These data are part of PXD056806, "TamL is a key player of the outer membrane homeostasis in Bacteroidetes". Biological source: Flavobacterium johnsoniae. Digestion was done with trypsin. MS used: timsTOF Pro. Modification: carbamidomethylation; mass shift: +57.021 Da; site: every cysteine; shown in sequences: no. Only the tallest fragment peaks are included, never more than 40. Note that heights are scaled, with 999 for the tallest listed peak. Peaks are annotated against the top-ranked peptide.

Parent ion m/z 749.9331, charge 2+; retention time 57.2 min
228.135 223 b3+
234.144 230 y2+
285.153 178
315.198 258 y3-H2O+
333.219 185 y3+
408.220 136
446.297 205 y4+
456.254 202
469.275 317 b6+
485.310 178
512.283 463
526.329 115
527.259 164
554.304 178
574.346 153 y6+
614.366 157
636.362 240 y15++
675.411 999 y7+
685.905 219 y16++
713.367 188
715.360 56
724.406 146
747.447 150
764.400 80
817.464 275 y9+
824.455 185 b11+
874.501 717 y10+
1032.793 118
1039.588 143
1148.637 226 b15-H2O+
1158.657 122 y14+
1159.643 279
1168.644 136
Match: GAVIGAGVGAATGAIVSK (confidence 0.99)
Calculated mass: 1497.8515 Da
Precursor mass error: +0.1 ppm
Explained intensity: 60%
Cleavages seen: 11 of 17
Residues the ladder does not order: G1-A2, G5-A6, G7-V8, G13-A14, S17-K18